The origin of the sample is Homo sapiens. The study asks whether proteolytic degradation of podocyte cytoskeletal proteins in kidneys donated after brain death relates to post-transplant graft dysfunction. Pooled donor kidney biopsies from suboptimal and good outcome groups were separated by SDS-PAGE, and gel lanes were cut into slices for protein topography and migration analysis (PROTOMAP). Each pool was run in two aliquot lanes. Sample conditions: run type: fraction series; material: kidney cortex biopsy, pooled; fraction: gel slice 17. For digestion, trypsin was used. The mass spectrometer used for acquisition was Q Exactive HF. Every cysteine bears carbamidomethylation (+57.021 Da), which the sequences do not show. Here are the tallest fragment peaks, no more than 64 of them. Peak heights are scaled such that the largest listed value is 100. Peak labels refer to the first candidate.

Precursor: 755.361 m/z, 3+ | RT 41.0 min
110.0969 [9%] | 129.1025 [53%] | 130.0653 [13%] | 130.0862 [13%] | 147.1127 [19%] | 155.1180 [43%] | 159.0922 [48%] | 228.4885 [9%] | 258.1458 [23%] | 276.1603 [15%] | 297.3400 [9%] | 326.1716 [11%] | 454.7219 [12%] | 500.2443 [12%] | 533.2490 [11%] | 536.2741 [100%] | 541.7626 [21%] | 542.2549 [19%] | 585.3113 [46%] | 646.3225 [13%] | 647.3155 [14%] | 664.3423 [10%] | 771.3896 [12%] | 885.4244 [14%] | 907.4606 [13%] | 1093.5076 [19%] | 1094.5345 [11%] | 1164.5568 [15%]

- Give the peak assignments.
  147.1127: y1; 276.1603: y2; 536.2741: y4; 664.3423: y5; 907.4606: y7; 1093.5076: y9; 1164.5568: y10; 155.1180: b1; 585.3113: b5; 771.3896: b6; 885.4244: b7; 500.2443: b8++; 129.1025: y1-H2O; 130.0862: y1-NH3; 258.1458: y2-H2O; 646.3225: y5-H2O; 647.3155: y5-NH3; 541.7626: b9-H2O++; 542.2549: b9-NH3++; 159.0922: Imm-W

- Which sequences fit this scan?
  (+26.02)-KLGEMWNNTAADDKQPYEK (90%)

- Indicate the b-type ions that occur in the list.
  b1, b5, b6, b7 and b8.